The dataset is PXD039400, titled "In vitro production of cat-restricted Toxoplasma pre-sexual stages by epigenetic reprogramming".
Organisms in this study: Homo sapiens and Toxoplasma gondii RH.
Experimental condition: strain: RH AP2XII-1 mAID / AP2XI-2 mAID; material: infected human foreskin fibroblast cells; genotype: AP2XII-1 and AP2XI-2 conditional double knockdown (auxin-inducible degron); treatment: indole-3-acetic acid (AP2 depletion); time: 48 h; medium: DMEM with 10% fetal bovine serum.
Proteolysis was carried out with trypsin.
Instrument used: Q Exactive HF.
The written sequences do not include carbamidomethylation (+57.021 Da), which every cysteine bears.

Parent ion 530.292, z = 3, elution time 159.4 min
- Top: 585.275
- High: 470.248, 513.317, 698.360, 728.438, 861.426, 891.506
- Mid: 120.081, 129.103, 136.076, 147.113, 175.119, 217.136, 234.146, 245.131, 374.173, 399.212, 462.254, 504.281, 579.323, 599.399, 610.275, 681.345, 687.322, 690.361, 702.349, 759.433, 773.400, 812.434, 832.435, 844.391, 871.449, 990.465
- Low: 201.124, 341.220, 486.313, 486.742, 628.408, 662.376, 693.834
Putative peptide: KLIMLEYLDASHR
Match confidence: 99%
Also possible: -
Modified residues: none; Monoisotopic mass: 1587.8443 Da; Matched intensity: 67%; Observed mass: 1587.854 Da
Peaks accounted for: {"immonium Y": 136.076, "y1": 175.119, "int. IM-CO": 217.136, "int. IM": 245.131, "int. MLE": 374.173, "y3": 399.212, "y4": 470.248, "b4": 486.313, "y5": 585.275, "b5": 599.399, "y6": 698.360, "b6": 728.438, "y7-NH3": 844.391, "y7": 861.426, "b7": 891.506, "y8": 990.465}